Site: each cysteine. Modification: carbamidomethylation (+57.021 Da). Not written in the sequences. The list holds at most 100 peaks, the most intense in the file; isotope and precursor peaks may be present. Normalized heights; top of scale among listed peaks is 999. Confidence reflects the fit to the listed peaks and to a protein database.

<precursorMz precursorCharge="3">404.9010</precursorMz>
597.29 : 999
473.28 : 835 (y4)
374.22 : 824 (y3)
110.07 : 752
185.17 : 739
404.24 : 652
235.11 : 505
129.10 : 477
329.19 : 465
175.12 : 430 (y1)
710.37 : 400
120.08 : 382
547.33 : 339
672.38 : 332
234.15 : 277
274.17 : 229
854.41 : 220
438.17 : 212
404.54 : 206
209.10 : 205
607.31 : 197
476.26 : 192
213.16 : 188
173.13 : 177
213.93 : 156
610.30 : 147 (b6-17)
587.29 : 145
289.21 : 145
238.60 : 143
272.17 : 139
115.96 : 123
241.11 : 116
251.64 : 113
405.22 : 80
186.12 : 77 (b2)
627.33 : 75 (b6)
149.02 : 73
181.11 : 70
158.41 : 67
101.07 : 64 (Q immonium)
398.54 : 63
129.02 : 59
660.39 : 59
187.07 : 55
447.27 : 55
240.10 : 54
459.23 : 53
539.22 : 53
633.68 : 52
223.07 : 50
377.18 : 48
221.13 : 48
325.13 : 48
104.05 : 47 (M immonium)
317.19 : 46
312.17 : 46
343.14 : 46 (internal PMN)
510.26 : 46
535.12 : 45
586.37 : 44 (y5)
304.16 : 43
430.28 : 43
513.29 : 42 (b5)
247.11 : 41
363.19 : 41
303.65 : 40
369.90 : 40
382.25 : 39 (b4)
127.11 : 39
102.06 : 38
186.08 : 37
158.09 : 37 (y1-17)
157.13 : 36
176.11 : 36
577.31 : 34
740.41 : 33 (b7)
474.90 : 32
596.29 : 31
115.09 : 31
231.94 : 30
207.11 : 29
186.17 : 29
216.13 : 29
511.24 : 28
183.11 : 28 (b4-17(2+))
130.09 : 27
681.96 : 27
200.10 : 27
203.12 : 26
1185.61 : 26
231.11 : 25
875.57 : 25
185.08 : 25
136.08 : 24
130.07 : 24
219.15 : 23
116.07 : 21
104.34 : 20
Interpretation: GKVPMNIVAQR (0.99)
Modified residues: none | Chemical formula: C52H93N17O14S | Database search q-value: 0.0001 | Source protein: Trigger factor (tig, P0A851) | Organism: Escherichia coli | Measured neutral mass: 1211.681 Da | Order not fixed by the main ion series: G1-K2, V3-P4, A9-Q10

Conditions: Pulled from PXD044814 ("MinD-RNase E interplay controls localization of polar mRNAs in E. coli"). The sample under study is from Escherichia coli. Sample details: strain: chi1488 (minicell-producing); material: minicells (cell poles); extract: anti-GFP pull-down of MS2-GFP-bound RNA, on-bead tryptic digest. The sample was digested using trypsin. The experiment used Q Exactive Plus as its mass spectrometer. Note that fragments of known charge are reported as if singly charged.